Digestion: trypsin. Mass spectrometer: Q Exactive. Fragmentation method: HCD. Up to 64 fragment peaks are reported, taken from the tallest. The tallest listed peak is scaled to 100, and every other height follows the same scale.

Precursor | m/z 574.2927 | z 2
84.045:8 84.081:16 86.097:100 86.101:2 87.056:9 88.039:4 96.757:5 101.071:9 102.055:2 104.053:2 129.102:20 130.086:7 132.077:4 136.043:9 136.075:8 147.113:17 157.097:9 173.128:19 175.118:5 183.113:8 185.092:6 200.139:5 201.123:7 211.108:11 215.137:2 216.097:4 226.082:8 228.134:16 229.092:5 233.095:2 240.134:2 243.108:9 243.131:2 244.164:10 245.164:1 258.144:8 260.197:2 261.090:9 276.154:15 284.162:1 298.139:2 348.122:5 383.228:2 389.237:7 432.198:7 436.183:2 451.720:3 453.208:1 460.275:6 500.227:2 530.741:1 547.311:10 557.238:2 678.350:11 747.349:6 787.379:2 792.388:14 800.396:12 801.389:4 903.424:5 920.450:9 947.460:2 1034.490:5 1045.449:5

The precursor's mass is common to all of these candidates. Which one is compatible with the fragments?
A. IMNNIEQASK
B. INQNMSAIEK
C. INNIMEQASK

The answer is INQNMSAIEK, option B.

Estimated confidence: 0.99
Explained peaks: 147.113 -> y1 +K | 276.154 -> y2 +E | 389.237 -> y3 +I | 460.275 -> y4 +A | 547.311 -> y5 +S | 678.350 -> y6 +M | 792.388 -> y7 +N | 920.450 -> y8 +Q | 1034.490 -> y9 +N | 228.134 -> b2 +IN | 129.102 -> y1-18 | 130.086 -> y1-17 | 258.144 -> y2-18 | 903.424 -> y8-17 | 451.720 -> y8-18^2+ | 211.108 -> b2-17 | 453.208 -> b4-17 | 200.139 -> a2 | 215.137 -> internal IE-28 | 243.108 -> internal NQ | 243.131 -> internal IE | 84.045 -> imm. E-18 | 84.081 -> imm. K-17 | 86.097 -> imm. L/I | 87.056 -> imm. N | 101.071 -> imm. Q | 102.055 -> imm. E | 104.053 -> imm. M